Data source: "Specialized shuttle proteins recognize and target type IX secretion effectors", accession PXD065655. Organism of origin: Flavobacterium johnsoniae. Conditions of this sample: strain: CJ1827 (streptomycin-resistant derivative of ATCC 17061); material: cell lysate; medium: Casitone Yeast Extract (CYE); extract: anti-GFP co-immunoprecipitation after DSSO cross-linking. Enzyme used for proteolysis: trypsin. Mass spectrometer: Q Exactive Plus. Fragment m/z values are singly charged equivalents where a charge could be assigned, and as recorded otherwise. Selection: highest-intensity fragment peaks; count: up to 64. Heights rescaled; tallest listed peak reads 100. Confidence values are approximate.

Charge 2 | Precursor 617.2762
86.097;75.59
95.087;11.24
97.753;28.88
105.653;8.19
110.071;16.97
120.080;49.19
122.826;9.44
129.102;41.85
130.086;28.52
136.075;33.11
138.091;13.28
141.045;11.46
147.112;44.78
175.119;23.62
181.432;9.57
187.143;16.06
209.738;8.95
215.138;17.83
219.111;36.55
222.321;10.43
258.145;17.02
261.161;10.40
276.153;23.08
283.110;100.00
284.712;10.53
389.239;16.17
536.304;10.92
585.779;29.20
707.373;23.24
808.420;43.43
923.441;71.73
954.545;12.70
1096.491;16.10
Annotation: 86.097: imm. L/I | 120.080: imm. F | 129.102: y1-H2O+ | 130.086: y1-NH3+ | 136.075: imm. Y | 147.112: y1+ | 258.145: y2-H2O+ | 276.153: y2+ | 283.110: a2+ | 389.239: y3+ | 536.304: y4+ | 707.373: y6+ | 808.420: y7+ | 923.441: y8+
Proposed peptide: M(ox)YDTGNFLEK
Confidence: 99%
Modified residues: oxidation on M1
Formula: C54H80N12O19S
Matched intensity: 66%
Cleavages seen: 7 of 9
Protein: SbsA Ig-like domain-containing protein (BKM63_04510, A0A1J7BXW1)
Position in protein: 499-508
Protein's organism: Flavobacterium johnsoniae
Neutral mass: 1232.538 Da
Order taken from the database: M1-Y2, G5-N6